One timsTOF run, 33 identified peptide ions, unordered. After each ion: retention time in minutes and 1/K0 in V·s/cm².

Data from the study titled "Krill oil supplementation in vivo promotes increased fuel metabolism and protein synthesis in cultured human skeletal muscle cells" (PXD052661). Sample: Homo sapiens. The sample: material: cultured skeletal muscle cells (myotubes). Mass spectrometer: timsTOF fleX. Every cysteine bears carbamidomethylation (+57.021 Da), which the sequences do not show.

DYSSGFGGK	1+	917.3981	12.1	1.253
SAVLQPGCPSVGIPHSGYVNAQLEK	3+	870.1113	29.9	0.921
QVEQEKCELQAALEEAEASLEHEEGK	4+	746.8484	43.6	0.881
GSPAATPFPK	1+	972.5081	15.2	1.273
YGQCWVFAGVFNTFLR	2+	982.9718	59.5	1.048
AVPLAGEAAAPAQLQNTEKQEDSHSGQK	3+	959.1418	19.8	1.056
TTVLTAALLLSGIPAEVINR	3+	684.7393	60.9	0.896
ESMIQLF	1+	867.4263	48.0	1.227
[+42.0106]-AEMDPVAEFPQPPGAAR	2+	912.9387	42.7	1.024
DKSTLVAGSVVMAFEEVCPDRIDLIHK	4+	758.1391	49.2	0.895
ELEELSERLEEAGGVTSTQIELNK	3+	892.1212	38.0	1.034
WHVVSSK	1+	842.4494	8.2	1.210
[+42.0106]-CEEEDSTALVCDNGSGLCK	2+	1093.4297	27.5	1.151
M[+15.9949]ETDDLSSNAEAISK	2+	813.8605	17.3	0.949
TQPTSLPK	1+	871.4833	9.6	1.242
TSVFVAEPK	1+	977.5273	17.5	1.276
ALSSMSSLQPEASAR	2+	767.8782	21.2	0.953
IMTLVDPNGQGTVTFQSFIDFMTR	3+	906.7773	62.3	0.919
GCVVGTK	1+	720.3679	4.3	1.099
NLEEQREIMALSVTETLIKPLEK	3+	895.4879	48.4	1.021
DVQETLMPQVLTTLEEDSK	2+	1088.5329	53.6	1.132
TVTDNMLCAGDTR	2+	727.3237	19.4	0.904
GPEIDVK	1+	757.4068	11.8	1.142
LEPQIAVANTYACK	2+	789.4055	24.9	0.948
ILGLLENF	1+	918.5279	54.9	1.271
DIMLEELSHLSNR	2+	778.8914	37.4	1.001
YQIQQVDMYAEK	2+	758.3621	23.9	0.942
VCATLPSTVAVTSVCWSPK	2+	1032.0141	38.7	1.119
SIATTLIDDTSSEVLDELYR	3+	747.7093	58.0	0.916
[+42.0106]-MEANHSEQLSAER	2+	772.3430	14.6	0.956
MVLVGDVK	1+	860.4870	21.5	1.234
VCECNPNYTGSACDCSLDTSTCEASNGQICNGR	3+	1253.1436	21.4	1.090
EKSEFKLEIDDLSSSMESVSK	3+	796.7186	34.8	0.861